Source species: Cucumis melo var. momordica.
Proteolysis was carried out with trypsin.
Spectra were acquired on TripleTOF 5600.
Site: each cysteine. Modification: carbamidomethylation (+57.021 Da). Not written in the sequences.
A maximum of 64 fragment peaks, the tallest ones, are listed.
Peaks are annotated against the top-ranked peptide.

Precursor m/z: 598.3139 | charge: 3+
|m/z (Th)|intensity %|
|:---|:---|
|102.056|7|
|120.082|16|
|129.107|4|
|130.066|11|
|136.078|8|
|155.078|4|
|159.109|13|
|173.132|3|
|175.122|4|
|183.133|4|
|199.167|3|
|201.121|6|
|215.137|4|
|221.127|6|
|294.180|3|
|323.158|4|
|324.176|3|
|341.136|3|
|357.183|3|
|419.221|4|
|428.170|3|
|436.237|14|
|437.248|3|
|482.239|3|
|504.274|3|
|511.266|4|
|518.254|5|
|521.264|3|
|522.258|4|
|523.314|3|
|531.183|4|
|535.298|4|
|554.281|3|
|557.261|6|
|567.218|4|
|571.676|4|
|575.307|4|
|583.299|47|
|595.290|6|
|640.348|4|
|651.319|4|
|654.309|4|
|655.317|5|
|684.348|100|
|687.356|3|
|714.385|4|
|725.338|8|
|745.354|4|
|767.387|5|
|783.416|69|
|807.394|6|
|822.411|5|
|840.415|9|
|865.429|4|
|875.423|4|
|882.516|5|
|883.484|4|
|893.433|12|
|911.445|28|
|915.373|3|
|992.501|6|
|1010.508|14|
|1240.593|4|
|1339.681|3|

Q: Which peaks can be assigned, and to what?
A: 175.122 is y1+ +R | 436.237 is y3+ +NF | 583.299 is y4+ +F | 684.348 is y5+ +T | 783.416 is y6+ +V | 1240.593 is y11+ | 1339.681 is y12+ +V | 840.415 is b9+ | 911.445 is b10+ +A | 1010.508 is b11+ +V | 554.281 is y10-H2O++ | 822.411 is b9-H2O+ | 893.433 is b10-H2O+ | 992.501 is b11-H2O+ | 120.082 is Imm-F

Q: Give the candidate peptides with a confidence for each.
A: SVGPIVDGDAVVTFNFR (0.99)

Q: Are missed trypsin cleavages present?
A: Missed sites: 0.

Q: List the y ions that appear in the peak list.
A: y1, y3, y4, y5, y6, y11 and y12.

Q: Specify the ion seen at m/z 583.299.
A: It is y4+ at m/z 583.299: the last 4 residues (FNFR), charge 1+.